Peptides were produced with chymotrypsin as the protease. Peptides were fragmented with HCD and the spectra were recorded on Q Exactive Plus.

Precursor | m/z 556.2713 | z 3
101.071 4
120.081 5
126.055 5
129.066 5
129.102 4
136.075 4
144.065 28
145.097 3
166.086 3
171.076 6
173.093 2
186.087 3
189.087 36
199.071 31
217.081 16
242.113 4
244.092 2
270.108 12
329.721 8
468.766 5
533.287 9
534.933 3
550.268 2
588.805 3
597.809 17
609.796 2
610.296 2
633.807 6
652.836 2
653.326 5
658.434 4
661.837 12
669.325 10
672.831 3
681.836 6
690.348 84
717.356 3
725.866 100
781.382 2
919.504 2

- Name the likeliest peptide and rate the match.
  DTAGQEEYDRLRTL (confident)

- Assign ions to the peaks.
  * 101.071 = Imm-Q
* 129.066 = int. AG
* 136.075 = Imm-Y
* 145.097 = int. TA-CO
* 173.093 = int. TA
* 186.087 = int. GQ
* 189.087 = a2+
* 199.071 = b2-H2O+
* 217.081 = b2+
* 270.108 = b3-H2O+
* 329.721 = y5++
* 468.766 = y7++
* 533.287 = y8++
* 550.268 = prec-H2O+++
* 588.805 = y9-H2O++
* 597.809 = y9++
* 652.836 = y10-H2O++
* 653.326 = y10-NH3++
* 658.434 = y5+
* 661.837 = y10++
* 681.836 = y11-NH3++
* 690.348 = y11++
* 717.356 = y12-NH3++
* 725.866 = y12++
* 919.504 = y7-NH3+

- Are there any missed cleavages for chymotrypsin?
  2 left uncut: after Y8 and L11.

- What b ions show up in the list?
  b2.

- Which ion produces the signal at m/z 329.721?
  You are looking at y5++ at m/z 329.721, which corresponds to the last 5 residues (RLRTL), charge 2+.